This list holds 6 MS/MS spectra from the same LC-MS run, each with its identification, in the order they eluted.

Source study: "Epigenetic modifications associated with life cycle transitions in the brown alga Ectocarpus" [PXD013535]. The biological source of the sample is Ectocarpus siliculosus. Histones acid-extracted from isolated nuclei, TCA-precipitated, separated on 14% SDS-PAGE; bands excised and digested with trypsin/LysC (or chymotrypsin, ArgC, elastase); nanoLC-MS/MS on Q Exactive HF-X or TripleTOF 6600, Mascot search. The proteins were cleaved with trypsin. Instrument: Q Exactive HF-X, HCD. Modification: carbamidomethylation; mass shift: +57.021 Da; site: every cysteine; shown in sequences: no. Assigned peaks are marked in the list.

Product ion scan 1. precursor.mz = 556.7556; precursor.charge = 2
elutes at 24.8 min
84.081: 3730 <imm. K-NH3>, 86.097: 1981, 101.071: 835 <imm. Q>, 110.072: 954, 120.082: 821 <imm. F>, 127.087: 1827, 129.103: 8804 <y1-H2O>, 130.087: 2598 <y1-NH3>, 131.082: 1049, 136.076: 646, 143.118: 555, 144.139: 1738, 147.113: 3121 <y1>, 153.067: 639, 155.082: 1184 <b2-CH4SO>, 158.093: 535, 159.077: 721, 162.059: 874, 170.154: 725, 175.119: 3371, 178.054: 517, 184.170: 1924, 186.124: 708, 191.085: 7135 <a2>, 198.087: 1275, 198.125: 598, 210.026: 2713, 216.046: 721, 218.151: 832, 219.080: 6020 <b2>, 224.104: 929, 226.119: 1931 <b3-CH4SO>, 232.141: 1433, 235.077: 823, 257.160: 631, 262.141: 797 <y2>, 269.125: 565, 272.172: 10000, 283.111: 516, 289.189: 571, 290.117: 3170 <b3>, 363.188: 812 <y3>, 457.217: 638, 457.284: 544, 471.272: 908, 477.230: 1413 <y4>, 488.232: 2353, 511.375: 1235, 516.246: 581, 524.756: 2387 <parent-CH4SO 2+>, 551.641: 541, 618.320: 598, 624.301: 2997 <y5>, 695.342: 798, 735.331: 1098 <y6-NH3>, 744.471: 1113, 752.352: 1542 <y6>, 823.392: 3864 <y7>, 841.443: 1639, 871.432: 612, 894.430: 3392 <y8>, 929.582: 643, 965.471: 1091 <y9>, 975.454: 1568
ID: M[Oxidation]AAAQFNTDK
Probability: 99%
Precursor error: -0.1 ppm | Share of listed intensity explained: 52% | From protein: transketolase (Esi_0002_0327, D7FQF5) | Observed mass: 1111.497 Da

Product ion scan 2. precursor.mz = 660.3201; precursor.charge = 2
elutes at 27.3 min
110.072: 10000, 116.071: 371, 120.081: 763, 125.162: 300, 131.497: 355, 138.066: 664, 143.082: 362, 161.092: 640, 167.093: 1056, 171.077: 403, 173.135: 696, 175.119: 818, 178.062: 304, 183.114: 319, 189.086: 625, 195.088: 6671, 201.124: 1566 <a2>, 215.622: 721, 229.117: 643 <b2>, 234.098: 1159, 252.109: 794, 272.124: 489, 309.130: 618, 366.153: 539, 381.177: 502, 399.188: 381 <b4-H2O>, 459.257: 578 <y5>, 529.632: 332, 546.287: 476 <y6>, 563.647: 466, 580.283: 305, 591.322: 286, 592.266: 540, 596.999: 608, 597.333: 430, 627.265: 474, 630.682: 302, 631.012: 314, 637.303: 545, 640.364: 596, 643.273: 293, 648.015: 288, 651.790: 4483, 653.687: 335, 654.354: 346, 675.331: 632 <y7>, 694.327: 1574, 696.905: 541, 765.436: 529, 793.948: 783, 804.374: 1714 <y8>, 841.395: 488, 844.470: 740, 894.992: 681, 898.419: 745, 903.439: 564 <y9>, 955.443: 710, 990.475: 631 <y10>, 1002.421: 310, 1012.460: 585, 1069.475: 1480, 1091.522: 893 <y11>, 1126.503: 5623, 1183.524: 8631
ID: EVTSVEESPSGAK
Probability: 90%
Precursor error: +0.3 ppm | Share of listed intensity explained: 11% | From protein: Monooxygenase (Esi_0064_0092, D8LRC6) | Observed mass: 1318.626 Da
Probable co-eluting peptide: HGGGGGGFGGGGFGSR (2+), giving y1 at 175.119, b2 at 195.088, b3 at 252.109, b4 at 309.130, b5 at 366.153, y6 at 580.283, b8 at 627.265, y7 at 637.303, y8 at 694.327, y9 at 841.395, y10 at 898.419, y11 at 955.443, b13 at 1002.421, y12 at 1012.460, y13 at 1069.475, y14 at 1126.503, y15 at 1183.524

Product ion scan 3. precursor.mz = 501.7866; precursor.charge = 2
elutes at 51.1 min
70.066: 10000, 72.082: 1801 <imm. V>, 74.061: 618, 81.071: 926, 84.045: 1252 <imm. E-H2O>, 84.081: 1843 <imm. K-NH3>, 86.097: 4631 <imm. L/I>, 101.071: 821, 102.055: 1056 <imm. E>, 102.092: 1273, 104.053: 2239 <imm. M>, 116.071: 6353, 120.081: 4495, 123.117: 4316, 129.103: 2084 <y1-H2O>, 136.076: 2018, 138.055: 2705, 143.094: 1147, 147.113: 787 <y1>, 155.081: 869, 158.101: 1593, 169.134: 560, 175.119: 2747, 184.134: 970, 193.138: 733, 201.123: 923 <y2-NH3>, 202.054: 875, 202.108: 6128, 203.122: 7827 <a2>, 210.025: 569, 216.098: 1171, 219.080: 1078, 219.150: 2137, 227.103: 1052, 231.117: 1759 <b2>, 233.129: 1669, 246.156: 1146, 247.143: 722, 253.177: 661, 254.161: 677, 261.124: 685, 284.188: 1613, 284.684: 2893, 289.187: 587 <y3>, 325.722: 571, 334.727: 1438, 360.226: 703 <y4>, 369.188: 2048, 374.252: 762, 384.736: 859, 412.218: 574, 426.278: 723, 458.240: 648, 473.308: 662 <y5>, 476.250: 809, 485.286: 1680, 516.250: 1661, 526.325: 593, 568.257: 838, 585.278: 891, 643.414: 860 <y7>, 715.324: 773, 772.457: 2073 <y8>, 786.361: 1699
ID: MVEGILAAAK
Probability: 99%
Precursor error: +0.7 ppm | Share of listed intensity explained: 28% | From protein: glutamate-1-semialdehyde 2,1-aminomutase (GSA, D7G5Q0) | Observed mass: 1001.559 Da

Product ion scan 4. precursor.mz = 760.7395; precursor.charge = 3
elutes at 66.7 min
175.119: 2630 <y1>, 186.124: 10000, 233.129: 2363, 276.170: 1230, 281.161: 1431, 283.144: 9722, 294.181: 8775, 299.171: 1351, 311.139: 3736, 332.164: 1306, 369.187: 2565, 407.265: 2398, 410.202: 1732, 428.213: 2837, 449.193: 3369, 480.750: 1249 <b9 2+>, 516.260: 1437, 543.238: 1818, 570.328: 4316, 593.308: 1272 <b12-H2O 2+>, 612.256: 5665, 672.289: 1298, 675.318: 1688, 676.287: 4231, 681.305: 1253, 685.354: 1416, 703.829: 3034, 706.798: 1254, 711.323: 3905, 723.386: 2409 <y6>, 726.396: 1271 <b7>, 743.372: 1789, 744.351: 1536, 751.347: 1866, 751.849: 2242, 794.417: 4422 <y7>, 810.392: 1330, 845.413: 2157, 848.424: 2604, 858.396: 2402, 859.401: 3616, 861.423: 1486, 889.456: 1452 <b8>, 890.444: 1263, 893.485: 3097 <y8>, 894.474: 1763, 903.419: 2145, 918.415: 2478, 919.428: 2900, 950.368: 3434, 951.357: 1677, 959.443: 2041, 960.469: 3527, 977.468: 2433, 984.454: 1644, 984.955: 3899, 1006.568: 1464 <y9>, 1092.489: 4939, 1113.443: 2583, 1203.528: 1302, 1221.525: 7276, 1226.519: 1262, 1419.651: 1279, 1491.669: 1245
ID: KVNQNAAYAVSGALVAAQYVSR
Probability: 90%
Precursor error: -2.4 ppm | Share of listed intensity explained: 11% | From protein: Uncharacterized protein (Esi_0209_0036, D7FQW4) | Observed mass: 2279.197 Da

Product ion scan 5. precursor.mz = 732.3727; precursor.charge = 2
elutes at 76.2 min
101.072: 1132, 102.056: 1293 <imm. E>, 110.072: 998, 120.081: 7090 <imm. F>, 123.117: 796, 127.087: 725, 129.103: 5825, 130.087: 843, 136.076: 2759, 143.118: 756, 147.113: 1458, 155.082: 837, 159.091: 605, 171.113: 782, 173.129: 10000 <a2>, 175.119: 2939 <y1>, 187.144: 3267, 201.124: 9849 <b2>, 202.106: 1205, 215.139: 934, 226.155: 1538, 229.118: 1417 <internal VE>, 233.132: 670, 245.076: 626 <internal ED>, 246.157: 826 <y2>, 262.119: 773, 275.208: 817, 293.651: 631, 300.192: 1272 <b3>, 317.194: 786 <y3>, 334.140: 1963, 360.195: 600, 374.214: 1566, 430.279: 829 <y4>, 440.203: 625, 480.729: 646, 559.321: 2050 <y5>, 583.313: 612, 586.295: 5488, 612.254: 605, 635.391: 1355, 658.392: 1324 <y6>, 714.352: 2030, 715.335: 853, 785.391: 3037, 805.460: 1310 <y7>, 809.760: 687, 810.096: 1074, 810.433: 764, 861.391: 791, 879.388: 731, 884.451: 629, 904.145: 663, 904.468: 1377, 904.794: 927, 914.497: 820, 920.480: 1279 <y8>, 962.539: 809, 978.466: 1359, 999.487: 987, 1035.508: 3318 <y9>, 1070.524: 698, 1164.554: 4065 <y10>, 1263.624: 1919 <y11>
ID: SLVEDDFVELAAR
Probability: 99%
Precursor error: +0.3 ppm | Share of listed intensity explained: 47% | From protein: Phosphoglycerate kinase (Esi_0070_0078, D8LS78) | Observed mass: 1462.731 Da

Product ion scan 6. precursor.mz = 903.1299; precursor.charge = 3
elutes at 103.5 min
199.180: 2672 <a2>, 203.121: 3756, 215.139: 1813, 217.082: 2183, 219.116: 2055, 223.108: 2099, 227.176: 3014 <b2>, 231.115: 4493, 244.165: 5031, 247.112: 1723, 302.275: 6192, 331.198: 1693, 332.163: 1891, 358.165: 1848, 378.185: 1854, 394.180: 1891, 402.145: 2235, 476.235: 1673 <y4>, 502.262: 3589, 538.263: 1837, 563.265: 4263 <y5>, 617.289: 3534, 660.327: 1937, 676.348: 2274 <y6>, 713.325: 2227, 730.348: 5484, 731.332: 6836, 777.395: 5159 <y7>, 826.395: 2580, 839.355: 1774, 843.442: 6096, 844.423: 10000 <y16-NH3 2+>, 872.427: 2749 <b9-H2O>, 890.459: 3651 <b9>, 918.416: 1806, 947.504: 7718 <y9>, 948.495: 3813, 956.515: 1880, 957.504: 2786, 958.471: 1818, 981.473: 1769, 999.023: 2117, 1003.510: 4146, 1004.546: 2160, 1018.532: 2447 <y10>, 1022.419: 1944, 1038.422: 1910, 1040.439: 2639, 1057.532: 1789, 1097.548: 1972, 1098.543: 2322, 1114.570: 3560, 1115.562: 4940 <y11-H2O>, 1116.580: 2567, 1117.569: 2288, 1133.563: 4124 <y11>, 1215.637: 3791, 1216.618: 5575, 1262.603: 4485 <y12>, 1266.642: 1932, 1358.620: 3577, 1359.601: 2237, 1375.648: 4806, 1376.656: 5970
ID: ILTTTSESGLLSELEDAGLTLSEAEK
Probability: 90%
Precursor error: -0.7 ppm | Share of listed intensity explained: 29% | From protein: Uncharacterized protein (Esi_0012_0107, D8LDI8) | Observed mass: 2706.368 Da